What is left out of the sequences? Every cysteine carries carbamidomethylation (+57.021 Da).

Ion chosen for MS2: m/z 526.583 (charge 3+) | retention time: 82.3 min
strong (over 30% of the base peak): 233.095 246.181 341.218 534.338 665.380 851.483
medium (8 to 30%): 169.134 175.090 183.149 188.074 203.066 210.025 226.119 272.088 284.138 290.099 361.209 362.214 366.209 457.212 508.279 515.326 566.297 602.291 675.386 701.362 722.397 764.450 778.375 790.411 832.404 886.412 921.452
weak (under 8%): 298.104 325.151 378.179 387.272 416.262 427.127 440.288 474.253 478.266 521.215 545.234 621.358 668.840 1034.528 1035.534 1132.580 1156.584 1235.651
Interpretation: MEADPLMDWKDVK (99%)
PTMs: none | Monoisotopic mass: 1576.7266 Da | Cleavages seen: 7 of 12 | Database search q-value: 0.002 | Organism: Salmo salar | Measured neutral mass: 1576.727 Da | Residues the ladder does not order: M1-D4, W9-K10, V12-K13
Ion assignments:
- a2+, 233.095
- y2+, 246.181
- y3+, 361.209
- y9++, 566.297
- y5+, 675.386
- y6+, 790.411
- y7+, 921.452
- y8+, 1034.528
- y8+ isotope, 1035.534

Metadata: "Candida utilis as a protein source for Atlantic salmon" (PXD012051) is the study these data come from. Sample: Salmo salar. The sample: material: blood plasma. Cleavage enzyme: trypsin. The data come from Q Exactive.